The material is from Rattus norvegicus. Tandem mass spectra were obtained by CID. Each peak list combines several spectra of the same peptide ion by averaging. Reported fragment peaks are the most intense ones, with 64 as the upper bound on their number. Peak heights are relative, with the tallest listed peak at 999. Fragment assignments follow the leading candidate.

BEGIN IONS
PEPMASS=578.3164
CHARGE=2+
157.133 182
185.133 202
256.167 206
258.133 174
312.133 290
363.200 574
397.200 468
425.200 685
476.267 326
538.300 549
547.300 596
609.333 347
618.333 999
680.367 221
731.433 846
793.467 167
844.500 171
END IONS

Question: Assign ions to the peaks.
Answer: internal AL-28 = 157.133 | internal AL = 185.133 | internal LAA = 256.167 | y3 = 363.200 | b4 = 425.200 | y4 = 476.267 | b5 = 538.300 | y5 = 547.300 | b6 = 609.333 | y6 = 618.333 | b7 = 680.367 | y7 = 731.433 | b8 = 793.467 | y8 = 844.500

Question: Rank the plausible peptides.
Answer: Q[Gln->pyro-Glu]EALLAAISEK
Estimated confidence: 0.99

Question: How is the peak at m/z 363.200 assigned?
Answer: The peak at m/z 363.200 belongs to y3, i.e. the last 3 residues (SEK), charge 1+.

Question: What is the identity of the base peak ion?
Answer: The signal at m/z 618.333 is annotated y6: the last 6 residues (AAISEK), charge 1+.